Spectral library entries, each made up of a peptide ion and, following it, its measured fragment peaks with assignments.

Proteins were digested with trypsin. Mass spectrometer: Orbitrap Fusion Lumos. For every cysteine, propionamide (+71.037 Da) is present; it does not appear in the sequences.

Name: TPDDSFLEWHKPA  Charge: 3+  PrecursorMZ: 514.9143
m/z: 120.081 | I: 17 (Imm-F)
m/z: 129.102 | I: 7
m/z: 159.092 | I: 21 (Imm-W)
m/z: 171.113 | I: 15 (a2)
m/z: 173.074 | I: 12
m/z: 173.092 | I: 25
m/z: 175.090 | I: 11
m/z: 178.310 | I: 13
m/z: 178.330 | I: 16
m/z: 185.093 | I: 7
m/z: 187.108 | I: 49 (y2)
m/z: 192.069 | I: 7
m/z: 201.069 | I: 45
m/z: 201.087 | I: 100
m/z: 201.123 | I: 8
m/z: 203.085 | I: 12
m/z: 213.087 | I: 10
m/z: 215.139 | I: 8
m/z: 224.041 | I: 42
m/z: 225.124 | I: 7
m/z: 226.037 | I: 19
m/z: 231.061 | I: 7
m/z: 239.011 | I: 13
m/z: 239.103 | I: 14
m/z: 241.007 | I: 14
m/z: 243.134 | I: 8
m/z: 255.081 | I: 20
m/z: 256.014 | I: 21
m/z: 258.010 | I: 18
m/z: 266.161 | I: 36
m/z: 270.109 | I: 7
m/z: 272.107 | I: 88
m/z: 287.986 | I: 8
m/z: 289.982 | I: 19
m/z: 294.146 | I: 12
m/z: 312.157 | I: 14
m/z: 314.156 | I: 26
m/z: 315.204 | I: 21 (y3)
m/z: 318.095 | I: 8
m/z: 319.676 | I: 8 (y5++)
m/z: 324.146 | I: 16
m/z: 328.115 | I: 17
m/z: 332.127 | I: 7
m/z: 352.187 | I: 7
m/z: 356.127 | I: 8
m/z: 383.194 | I: 35
m/z: 401.150 | I: 15
m/z: 415.148 | I: 10
m/z: 452.251 | I: 20
m/z: 453.190 | I: 11
m/z: 481.232 | I: 24 (y12+++)
m/z: 534.222 | I: 7
m/z: 562.218 | I: 12
m/z: 563.272 | I: 7
m/z: 581.286 | I: 15
m/z: 615.308 | I: 7 (y10++)
m/z: 638.344 | I: 12 (y5)
m/z: 645.253 | I: 8 (b6-H2O)
m/z: 672.817 | I: 14 (y11++)
m/z: 675.306 | I: 7
m/z: 694.370 | I: 10
m/z: 721.346 | I: 9 (y12++)
m/z: 767.387 | I: 11 (y6)
m/z: 1158.525 | I: 9
Assignment confidence: almost certain, 99%

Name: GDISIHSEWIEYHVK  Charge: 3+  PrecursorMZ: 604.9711
m/z: 127.050 | I: 32
m/z: 130.066 | I: 12
m/z: 145.061 | I: 13 (a2)
m/z: 147.113 | I: 8 (y1)
m/z: 157.032 | I: 7
m/z: 159.092 | I: 32 (Imm-W)
m/z: 173.056 | I: 19 (b2)
m/z: 173.129 | I: 8
m/z: 174.059 | I: 100
m/z: 178.315 | I: 23
m/z: 190.036 | I: 27
m/z: 192.070 | I: 75
m/z: 201.124 | I: 20
m/z: 206.031 | I: 17
m/z: 208.047 | I: 9
m/z: 224.042 | I: 37
m/z: 225.099 | I: 9
m/z: 226.058 | I: 6
m/z: 237.135 | I: 10
m/z: 246.182 | I: 16 (y2)
m/z: 251.152 | I: 6
m/z: 274.058 | I: 31
m/z: 276.074 | I: 99
m/z: 301.131 | I: 11
m/z: 308.046 | I: 8
m/z: 320.174 | I: 12 (int SIH-H2O)
m/z: 338.184 | I: 23 (int SIH)
m/z: 363.089 | I: 10
m/z: 379.084 | I: 13
m/z: 380.086 | I: 14
m/z: 381.099 | I: 89
m/z: 383.242 | I: 21 (y3)
m/z: 400.202 | I: 6 (int YHV)
m/z: 413.072 | I: 22
m/z: 430.174 | I: 21 (int EYH)
m/z: 451.270 | I: 6 (int ISIH)
m/z: 529.243 | I: 9 (int EYHV)
m/z: 542.297 | I: 17
m/z: 546.307 | I: 28 (y4)
m/z: 554.260 | I: 10
m/z: 588.139 | I: 15
m/z: 623.317 | I: 7 (b6)
m/z: 642.315 | I: 9
m/z: 655.324 | I: 18 (y10-H2O++)
m/z: 657.340 | I: 10 (y5-H2O)
m/z: 664.329 | I: 44 (y10++)
m/z: 675.351 | I: 55 (y5)
m/z: 740.342 | I: 7
m/z: 755.382 | I: 7 (y12-H2O++)
m/z: 755.882 | I: 8 (y12-H2O++ isotope)
m/z: 764.387 | I: 30 (y12++)
m/z: 788.436 | I: 29 (y6)
m/z: 820.932 | I: 11 (y13++)
m/z: 821.407 | I: 16
m/z: 839.393 | I: 21 (b8)
m/z: 853.427 | I: 9
m/z: 945.415 | I: 7
m/z: 974.513 | I: 17 (y7)
m/z: 982.470 | I: 6
m/z: 1025.476 | I: 15 (b9)
m/z: 1103.556 | I: 13 (y8)
m/z: 1145.533 | I: 8
m/z: 1190.589 | I: 39 (y9)
m/z: 1327.645 | I: 6 (y10)
Assignment confidence: almost certain, 99%

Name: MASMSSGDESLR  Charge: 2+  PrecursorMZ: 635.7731
m/z: 130.069 | I: 11
m/z: 136.040 | I: 4
m/z: 136.062 | I: 3
m/z: 143.081 | I: 4
m/z: 153.066 | I: 4
m/z: 154.050 | I: 13
m/z: 175.090 | I: 36 (a2)
m/z: 175.119 | I: 14 (y1)
m/z: 178.316 | I: 13
m/z: 189.087 | I: 4
m/z: 192.069 | I: 3
m/z: 200.038 | I: 6
m/z: 203.085 | I: 24 (b2)
m/z: 217.064 | I: 5
m/z: 218.048 | I: 3
m/z: 232.141 | I: 22
m/z: 235.075 | I: 18
m/z: 249.090 | I: 4
m/z: 272.107 | I: 9 (b3-H2O)
m/z: 288.102 | I: 4
m/z: 290.117 | I: 16 (b3)
m/z: 316.097 | I: 4
m/z: 318.111 | I: 3
m/z: 336.125 | I: 5
m/z: 363.182 | I: 17
m/z: 385.257 | I: 4
m/z: 408.240 | I: 3
m/z: 408.695 | I: 7
m/z: 419.146 | I: 6
m/z: 450.214 | I: 6
m/z: 474.212 | I: 6
m/z: 476.206 | I: 3
m/z: 482.213 | I: 9 (y9-H2O++)
m/z: 484.722 | I: 4
m/z: 491.240 | I: 17
m/z: 493.730 | I: 13
m/z: 502.734 | I: 8
m/z: 517.218 | I: 3
m/z: 525.729 | I: 15 (y10-H2O++)
m/z: 561.244 | I: 6 (y11-H2O++)
m/z: 571.297 | I: 23
m/z: 594.766 | I: 3
m/z: 600.300 | I: 4
m/z: 617.327 | I: 20
m/z: 618.316 | I: 21
m/z: 619.310 | I: 12 (y5)
m/z: 676.322 | I: 24 (y6)
m/z: 716.317 | I: 4
m/z: 733.343 | I: 85
m/z: 733.493 | I: 3
m/z: 790.364 | I: 3
m/z: 816.378 | I: 16
m/z: 817.368 | I: 8
m/z: 834.391 | I: 100
m/z: 844.377 | I: 4
m/z: 917.424 | I: 13
m/z: 981.422 | I: 11 (y9)
m/z: 986.449 | I: 4
m/z: 1004.458 | I: 28
m/z: 1012.512 | I: 3
m/z: 1050.449 | I: 4 (y10-H2O)
m/z: 1068.455 | I: 20 (y10)
m/z: 1075.492 | I: 9
m/z: 1139.485 | I: 9 (y11)
Assignment confidence: almost certain, 99%

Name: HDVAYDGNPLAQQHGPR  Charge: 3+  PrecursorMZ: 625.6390
m/z: 129.103 | I: 13
m/z: 131.118 | I: 5
m/z: 136.062 | I: 5
m/z: 136.076 | I: 8 (Imm-Y)
m/z: 175.119 | I: 6 (y1)
m/z: 178.324 | I: 34
m/z: 183.150 | I: 10 (int PL-CO)
m/z: 189.088 | I: 6
m/z: 192.069 | I: 100
m/z: 194.065 | I: 23
m/z: 211.147 | I: 6 (int PL)
m/z: 216.098 | I: 6
m/z: 224.042 | I: 49
m/z: 226.037 | I: 13
m/z: 226.059 | I: 7
m/z: 226.082 | I: 7
m/z: 232.142 | I: 6
m/z: 242.151 | I: 7
m/z: 244.093 | I: 7
m/z: 253.094 | I: 31 (b2)
m/z: 272.175 | I: 6 (y2)
m/z: 287.102 | I: 6 (int DGN)
m/z: 314.172 | I: 7
m/z: 316.129 | I: 5
m/z: 329.195 | I: 19 (y3)
m/z: 334.151 | I: 11 (b3-H2O)
m/z: 339.100 | I: 6
m/z: 352.162 | I: 9 (b3)
m/z: 355.128 | I: 8
m/z: 379.210 | I: 10
m/z: 383.116 | I: 10
m/z: 385.111 | I: 16
m/z: 398.991 | I: 8
m/z: 417.003 | I: 12
m/z: 423.201 | I: 21 (b4)
m/z: 453.752 | I: 7 (y8++)
m/z: 466.255 | I: 16 (y4)
m/z: 502.277 | I: 36 (y9++)
m/z: 555.038 | I: 68
m/z: 586.262 | I: 13 (b5)
m/z: 594.313 | I: 17 (y5)
m/z: 701.298 | I: 9 (b6)
m/z: 705.252 | I: 9
m/z: 706.253 | I: 11
m/z: 722.370 | I: 31 (y6)
m/z: 729.818 | I: 6
m/z: 754.369 | I: 6
m/z: 758.317 | I: 15 (b7)
m/z: 759.331 | I: 9
m/z: 775.368 | I: 5
m/z: 776.386 | I: 7 (y7-NH3)
m/z: 793.409 | I: 84 (y7)
m/z: 806.305 | I: 19
m/z: 807.305 | I: 22
m/z: 812.925 | I: 5
m/z: 816.866 | I: 7
m/z: 855.348 | I: 7
m/z: 872.357 | I: 74 (b8)
m/z: 877.337 | I: 11
m/z: 878.347 | I: 12
m/z: 906.492 | I: 16 (y8)
m/z: 916.477 | I: 8
m/z: 1003.544 | I: 35 (y9)
m/z: 1006.371 | I: 11
Assignment confidence: almost certain, 99%

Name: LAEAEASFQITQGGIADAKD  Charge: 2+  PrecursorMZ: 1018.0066
m/z: 129.102 | I: 17
m/z: 157.133 | I: 7 (a2)
m/z: 178.315 | I: 100
m/z: 178.334 | I: 23
m/z: 185.129 | I: 22 (b2)
m/z: 192.069 | I: 14
m/z: 201.087 | I: 18 (int AE)
m/z: 221.537 | I: 8
m/z: 262.142 | I: 10 (y2)
m/z: 272.125 | I: 21 (int AEA)
m/z: 314.170 | I: 14 (b3)
m/z: 372.202 | I: 9
m/z: 384.629 | I: 9
m/z: 385.207 | I: 10 (b4)
m/z: 401.168 | I: 11 (int AEAE)
m/z: 426.135 | I: 8
m/z: 514.246 | I: 11 (b5)
m/z: 519.243 | I: 14 (y5)
m/z: 689.353 | I: 10 (y7)
m/z: 746.369 | I: 14 (y8)
m/z: 801.387 | I: 10 (b8-H2O)
m/z: 875.439 | I: 10
m/z: 947.455 | I: 11 (b9)
m/z: 975.477 | I: 34 (y10)
m/z: 1088.545 | I: 15 (y11)
m/z: 1216.614 | I: 21 (y12)
m/z: 1363.679 | I: 15 (y13)
m/z: 1450.708 | I: 24 (y14)
m/z: 1521.752 | I: 20 (y15)
m/z: 1522.783 | I: 14
Assignment confidence: almost certain, 99%

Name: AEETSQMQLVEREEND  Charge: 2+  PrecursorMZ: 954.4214
m/z: 130.247 | I: 6
m/z: 155.081 | I: 8
m/z: 169.765 | I: 9
m/z: 173.092 | I: 14 (a2)
m/z: 178.315 | I: 100
m/z: 178.334 | I: 26
m/z: 188.565 | I: 8
m/z: 192.069 | I: 31
m/z: 201.088 | I: 39 (b2)
m/z: 224.041 | I: 15
m/z: 234.807 | I: 10
m/z: 330.131 | I: 17 (b3)
m/z: 330.471 | I: 10
m/z: 431.178 | I: 9 (b4)
m/z: 662.275 | I: 19 (y5)
m/z: 791.317 | I: 27 (y6)
m/z: 890.386 | I: 33 (y7)
m/z: 901.185 | I: 10
m/z: 937.476 | I: 34
m/z: 1003.472 | I: 35 (y8)
m/z: 1114.497 | I: 15 (y9-NH3)
m/z: 1131.524 | I: 33 (y9)
m/z: 1245.551 | I: 11 (y10-NH3)
m/z: 1262.557 | I: 44 (y10)
m/z: 1263.581 | I: 13
m/z: 1390.624 | I: 21 (y11)
m/z: 1460.655 | I: 14
m/z: 1477.651 | I: 20 (y12)
Assignment confidence: almost certain, 99%